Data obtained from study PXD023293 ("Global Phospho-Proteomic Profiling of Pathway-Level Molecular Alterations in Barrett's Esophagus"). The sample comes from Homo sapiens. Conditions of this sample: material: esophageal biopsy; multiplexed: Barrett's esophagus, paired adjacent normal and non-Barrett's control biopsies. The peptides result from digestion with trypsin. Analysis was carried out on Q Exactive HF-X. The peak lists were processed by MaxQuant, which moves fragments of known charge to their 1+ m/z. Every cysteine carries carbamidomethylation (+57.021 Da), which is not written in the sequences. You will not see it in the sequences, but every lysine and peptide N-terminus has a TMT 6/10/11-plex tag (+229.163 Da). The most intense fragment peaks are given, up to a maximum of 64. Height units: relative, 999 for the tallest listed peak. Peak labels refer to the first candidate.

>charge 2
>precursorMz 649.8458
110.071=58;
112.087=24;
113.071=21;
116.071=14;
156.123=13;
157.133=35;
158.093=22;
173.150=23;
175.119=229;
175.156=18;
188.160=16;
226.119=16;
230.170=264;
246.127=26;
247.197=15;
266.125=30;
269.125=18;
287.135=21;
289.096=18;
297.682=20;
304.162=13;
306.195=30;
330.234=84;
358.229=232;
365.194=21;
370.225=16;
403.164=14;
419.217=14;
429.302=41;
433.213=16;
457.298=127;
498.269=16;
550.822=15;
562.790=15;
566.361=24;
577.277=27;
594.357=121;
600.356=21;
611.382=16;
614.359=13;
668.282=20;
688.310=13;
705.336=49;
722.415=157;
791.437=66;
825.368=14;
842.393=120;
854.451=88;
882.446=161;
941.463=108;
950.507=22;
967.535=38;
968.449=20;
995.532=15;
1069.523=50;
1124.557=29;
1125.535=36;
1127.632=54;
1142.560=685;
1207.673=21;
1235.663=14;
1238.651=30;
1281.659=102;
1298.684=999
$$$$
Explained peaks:
ion	m/z
y1	175.119
y2	304.162
y4	577.277
y5	705.336
y6	842.393
y7	941.463
b1	358.229
b2	457.298
b3	594.357
b4	722.415
b5	882.446
b6	995.532
b6++	498.269
b7++	562.790
y1-NH3	158.093
y2-NH3	287.135
y5-NH3	688.310
y6-NH3	825.368
b5-NH3++	433.213
a1	330.234
a2	429.302
a3	566.361
a5	854.451
a6	967.535
precursor	1298.684
int. VHQ	365.194
int. CIE	403.164
immonium H	110.071
immonium R-NH3	112.087
whole tag	230.170
First choice: QVHQCIER
ID confidence: 0.99
Mods: only the fixed ones; Calculated mass: 1297.6764 Da; Error: +0.5 ppm; Cleavages seen: 7 of 7; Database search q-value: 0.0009; Source protein: Protein FAM136A (FAM136A, Q96C01); Location: 49-56; Species: Homo sapiens; Measured neutral mass: 1297.677 Da